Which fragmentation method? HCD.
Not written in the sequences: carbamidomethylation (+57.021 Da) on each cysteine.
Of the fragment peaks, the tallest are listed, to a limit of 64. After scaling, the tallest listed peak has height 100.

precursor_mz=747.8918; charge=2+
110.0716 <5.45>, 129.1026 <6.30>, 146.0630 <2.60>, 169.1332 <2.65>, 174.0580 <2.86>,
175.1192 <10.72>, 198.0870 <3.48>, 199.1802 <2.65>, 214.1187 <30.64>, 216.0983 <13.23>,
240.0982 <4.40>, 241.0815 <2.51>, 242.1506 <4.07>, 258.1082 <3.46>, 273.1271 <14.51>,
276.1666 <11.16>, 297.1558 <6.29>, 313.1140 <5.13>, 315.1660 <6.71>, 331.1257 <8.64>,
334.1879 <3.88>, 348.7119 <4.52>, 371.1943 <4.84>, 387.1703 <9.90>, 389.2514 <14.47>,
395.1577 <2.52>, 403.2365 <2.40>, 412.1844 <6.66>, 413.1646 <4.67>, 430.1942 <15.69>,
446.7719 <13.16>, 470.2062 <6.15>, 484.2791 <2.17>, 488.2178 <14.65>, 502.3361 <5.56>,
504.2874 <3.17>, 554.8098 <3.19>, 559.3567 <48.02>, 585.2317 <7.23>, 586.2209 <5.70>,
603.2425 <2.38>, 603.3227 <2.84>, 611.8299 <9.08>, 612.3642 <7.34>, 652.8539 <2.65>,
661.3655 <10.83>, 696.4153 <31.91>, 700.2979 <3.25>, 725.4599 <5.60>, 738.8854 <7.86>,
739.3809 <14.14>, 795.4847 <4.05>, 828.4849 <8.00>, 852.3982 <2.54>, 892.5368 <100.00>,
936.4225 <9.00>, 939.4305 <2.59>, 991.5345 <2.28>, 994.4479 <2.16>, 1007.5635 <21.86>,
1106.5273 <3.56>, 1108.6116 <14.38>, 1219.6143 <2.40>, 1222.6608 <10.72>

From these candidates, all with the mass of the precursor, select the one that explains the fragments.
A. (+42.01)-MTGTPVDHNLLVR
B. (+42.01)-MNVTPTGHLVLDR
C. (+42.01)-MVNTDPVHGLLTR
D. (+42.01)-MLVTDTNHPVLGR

The peptide is (+42.01)-MVNTDPVHGLLTR (C).

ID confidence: 99%
Assignments: y1 (175.1192) | y2 (276.1666) | y3 (389.2514) | y4 (502.3361) | y5 (559.3567) | y6 (696.4153) | y6²⁺ (348.7119) | y7 (795.4847) | y8 (892.5368) | y8²⁺ (446.7719) | y9 (1007.5635) | y9²⁺ (504.2874) | y10 (1108.6116) | y10²⁺ (554.8098) | y11 (1222.6608) | y11²⁺ (611.8299) | y12²⁺ (661.3655) | b1 (174.0580) | b2 (273.1271) | b3 (387.1703) | b4 (488.2178) | b5 (603.2425) | b6 (700.2979) | b8 (936.4225) | b10 (1106.5273) | b11 (1219.6143) | y11-NH3²⁺ (603.3227) | y12-NH3²⁺ (652.8539) | b4-H2O (470.2062) | b5-H2O (585.2317) | b5-NH3 (586.2209) | a1 (146.0630) | prec-H2O²⁺ (738.8854) | prec-NH3²⁺ (739.3809) | int. NT-H2O (198.0870) | int. VN (214.1187) | int. NT (216.0983) | int. VNT-H2O (297.1558) | int. NTD-H2O (313.1140) | int. VNT (315.1660) | int. NTD (331.1257) | int. PVH (334.1879) | int. VNTD (430.1942) | immonium H (110.0716)